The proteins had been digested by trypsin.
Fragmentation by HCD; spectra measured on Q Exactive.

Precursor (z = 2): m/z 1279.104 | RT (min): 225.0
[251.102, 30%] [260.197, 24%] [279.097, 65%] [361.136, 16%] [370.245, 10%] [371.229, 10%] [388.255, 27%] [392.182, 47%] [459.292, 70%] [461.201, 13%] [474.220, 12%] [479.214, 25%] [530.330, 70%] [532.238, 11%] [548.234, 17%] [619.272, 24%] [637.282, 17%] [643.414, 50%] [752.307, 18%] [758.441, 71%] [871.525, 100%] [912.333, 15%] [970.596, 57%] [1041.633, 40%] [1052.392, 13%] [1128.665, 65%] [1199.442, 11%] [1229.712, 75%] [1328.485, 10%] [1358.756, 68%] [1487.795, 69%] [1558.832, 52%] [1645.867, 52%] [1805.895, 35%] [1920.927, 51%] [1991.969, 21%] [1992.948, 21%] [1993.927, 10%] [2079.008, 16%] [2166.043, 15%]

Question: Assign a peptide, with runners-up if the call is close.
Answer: DYLSSADC[Carbamidomethyl]SAEETSAVLDLAAQLK
How sure: confident

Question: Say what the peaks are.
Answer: 260.197 -> y(2) | 388.255 -> y(3) | 459.292 -> y(4) | 530.330 -> y(5) | 643.414 -> y(6) | 758.441 -> y(7) | 871.525 -> y(8) | 970.596 -> y(9) | 1041.633 -> y(10) | 1128.665 -> y(11) | 1229.712 -> y(12) | 1358.756 -> y(13) | 1487.795 -> y(14) | 1558.832 -> y(15) | 1645.867 -> y(16) | 1805.895 -> y(17) | 1920.927 -> y(18) | 1991.969 -> y(19) | 2079.008 -> y(20) | 279.097 -> b(2) | 392.182 -> b(3) | 479.214 -> b(4) | 637.282 -> b(6) | 752.307 -> b(7) | 912.333 -> b(8) | 1199.442 -> b(11) | 1328.485 -> b(12) | 370.245 -> y(3)-18 | 371.229 -> y(3)-17 | 461.201 -> b(4)-18 | 548.234 -> b(5)-18 | 619.272 -> b(6)-18 | 1052.392 -> b(10)-18 | 251.102 -> a(2) | 361.136 -> SSAD internal

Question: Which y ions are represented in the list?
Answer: y2, y3, y4, y5, y6, y7, y8, y9, y10, y11, y12, y13, y14, y15, y16, y17, y18, y19 and y20.

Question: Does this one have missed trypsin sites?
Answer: No.

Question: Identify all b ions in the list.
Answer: b2, b3, b4, b6, b7, b8, b11 and b12.

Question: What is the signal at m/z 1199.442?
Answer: The ion observed at m/z 1199.442 is b(11). It represents the first 11 residues (DYLSSADCSAE), charge 1+.